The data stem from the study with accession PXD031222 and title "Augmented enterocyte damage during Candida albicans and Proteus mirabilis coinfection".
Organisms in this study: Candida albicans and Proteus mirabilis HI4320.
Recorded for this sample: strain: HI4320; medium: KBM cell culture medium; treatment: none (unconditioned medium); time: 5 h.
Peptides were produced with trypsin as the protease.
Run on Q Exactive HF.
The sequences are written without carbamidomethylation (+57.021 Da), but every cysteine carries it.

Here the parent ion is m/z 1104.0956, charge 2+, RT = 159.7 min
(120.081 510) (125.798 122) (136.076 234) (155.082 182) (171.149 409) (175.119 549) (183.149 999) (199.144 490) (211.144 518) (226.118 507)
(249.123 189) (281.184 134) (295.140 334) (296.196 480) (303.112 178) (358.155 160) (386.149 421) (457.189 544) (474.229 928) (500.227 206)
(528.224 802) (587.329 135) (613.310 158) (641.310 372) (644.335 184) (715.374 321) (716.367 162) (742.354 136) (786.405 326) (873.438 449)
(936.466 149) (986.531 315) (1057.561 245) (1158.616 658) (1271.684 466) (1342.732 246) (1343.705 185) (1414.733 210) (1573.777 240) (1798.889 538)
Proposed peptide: VVPLPGACAAITALSAAGLPSDR
Reliability: confident
Molecular formula: C96H163N27O30S
Precursor mass error: -0.6 ppm
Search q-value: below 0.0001
Protein: Ribosomal RNA small subunit methyltransferase I (rsmI, B4EXP3)
Explained peaks: 155.082 is internal PG; 171.149 is a2; 175.119 is y1; 183.149 is internal PL-CO; 199.144 is b2; 211.144 is internal PL; 226.118 is internal PGA; 296.196 is b3; 303.112 is internal ACA; 386.149 is internal PGAC; 457.189 is internal PGACA; 474.229 is y4; 528.224 is internal PGACAA; 644.335 is y6; 715.374 is y7; 786.405 is y8; 873.438 is y9; 986.531 is y10; 1057.561 is y11; 1158.616 is y12; 1271.684 is y13; 1342.732 is y14; 1573.777 is y16; 1798.889 is y19